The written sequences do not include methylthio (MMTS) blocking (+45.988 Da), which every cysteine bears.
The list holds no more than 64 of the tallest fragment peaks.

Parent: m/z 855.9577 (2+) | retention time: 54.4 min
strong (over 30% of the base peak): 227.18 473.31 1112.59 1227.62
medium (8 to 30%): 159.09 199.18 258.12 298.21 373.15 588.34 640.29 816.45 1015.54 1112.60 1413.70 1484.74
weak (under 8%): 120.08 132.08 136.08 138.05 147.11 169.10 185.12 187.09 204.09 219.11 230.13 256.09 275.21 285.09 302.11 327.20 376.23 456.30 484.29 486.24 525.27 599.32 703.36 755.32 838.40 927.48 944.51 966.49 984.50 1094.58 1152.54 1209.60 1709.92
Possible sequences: {"LLAWDPAQLN(+0.98)DPTKK": "very strong"}
Modified residues: deamidation on N10; Formula: C78H123N19O24; Mass error: +1.2 ppm; Explained intensity: 84%; Cleavages seen: 12 of 14; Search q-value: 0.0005; Source protein: Zona pellucida sperm-binding protein 3-like (ZP3, A0AAD8D2L1); Neutral mass: 1709.901 Da; Order not shown by the fragments: P12-T13
Marked peaks: 147.11 (y1), 275.21 (y2), 473.31 (y4), 588.34 (y5), 703.36 (y6), 816.45 (y7), 944.51 (y8), 1015.54 (y9), 1112.59 (y10), 1227.62 (y11), 1413.70 (y12), 1484.74 (y13), 227.18 (b2), 298.21 (b3), 484.29 (b4), 599.32 (b5), 927.48 (y8-NH3), 1094.58 (y10-H2O), 1209.60 (y11-H2O), 199.18 (a2), 456.30 (a4), 169.10 (PA internal), 258.12 (AW internal), 327.20 (PTK internal), 373.15 (AWD internal), 486.24 (LAWD internal), 525.27 (PAQLN(+0.98) internal), 640.29 (PAQLN(+0.98)D internal), 159.09 (imm. W)

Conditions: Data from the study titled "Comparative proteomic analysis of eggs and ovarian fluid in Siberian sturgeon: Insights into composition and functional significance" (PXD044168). This sample is of Acipenser baerii origin. Proteins were proteolysed with trypsin. Source instrument: Orbitrap Exploris 480.